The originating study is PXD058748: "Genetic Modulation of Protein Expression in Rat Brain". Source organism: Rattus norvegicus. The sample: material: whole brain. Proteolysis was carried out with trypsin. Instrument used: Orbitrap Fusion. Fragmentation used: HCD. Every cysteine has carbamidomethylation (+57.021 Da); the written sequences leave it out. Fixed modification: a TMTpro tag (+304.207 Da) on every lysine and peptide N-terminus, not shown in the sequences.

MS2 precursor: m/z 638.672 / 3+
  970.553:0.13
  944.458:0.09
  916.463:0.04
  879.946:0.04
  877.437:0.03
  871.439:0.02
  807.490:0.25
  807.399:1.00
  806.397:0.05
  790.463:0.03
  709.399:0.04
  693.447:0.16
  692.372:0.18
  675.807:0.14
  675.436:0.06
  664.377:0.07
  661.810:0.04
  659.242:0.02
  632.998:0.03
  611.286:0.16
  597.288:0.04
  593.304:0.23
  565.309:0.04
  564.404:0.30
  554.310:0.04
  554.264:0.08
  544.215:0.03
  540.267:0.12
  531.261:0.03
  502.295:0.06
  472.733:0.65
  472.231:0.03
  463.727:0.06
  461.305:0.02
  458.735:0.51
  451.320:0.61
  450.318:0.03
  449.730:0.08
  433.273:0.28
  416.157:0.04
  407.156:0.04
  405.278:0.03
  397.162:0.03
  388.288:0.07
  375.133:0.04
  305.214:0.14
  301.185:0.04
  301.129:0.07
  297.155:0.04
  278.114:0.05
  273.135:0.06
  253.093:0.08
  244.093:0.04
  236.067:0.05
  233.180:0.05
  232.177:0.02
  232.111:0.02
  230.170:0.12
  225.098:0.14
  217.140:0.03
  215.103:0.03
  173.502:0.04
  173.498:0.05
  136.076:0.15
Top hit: QCVDHYNEIK [very high]
Mods: only the fixed ones
Chemical formula: C71[13C]14H134N18[15N]4O25S
Fragment assignments: 136.076 imm(Y); 215.103 int. VD; 225.098 int. DH-CO; 244.093 int. NE; 253.093 int. DH; 273.135 int. HY-CO; 278.114 int. YN; 301.129 int. HY; 305.214 cleaved tag; 375.133 int. CVD; 405.278 a1; 407.156 int. YNE; 416.157 int. DHY; 433.273 b1; 451.320 y1; 463.727 b5-H2O²⁺; 472.733 b5²⁺; 544.215 int. HYNE; 554.264 b6²⁺; 554.310 y6²⁺; 564.404 y2; 565.309 a2; 593.304 b2; 611.286 b7²⁺; 632.998 precursor-NH3³⁺; 664.377 a3; 675.436 y3-H2O; 675.807 b8²⁺; 692.372 b3; 693.447 y3; 790.463 y4-NH3; 807.399 b4; 807.490 y4; 916.463 a5; 944.458 b5; 970.553 y5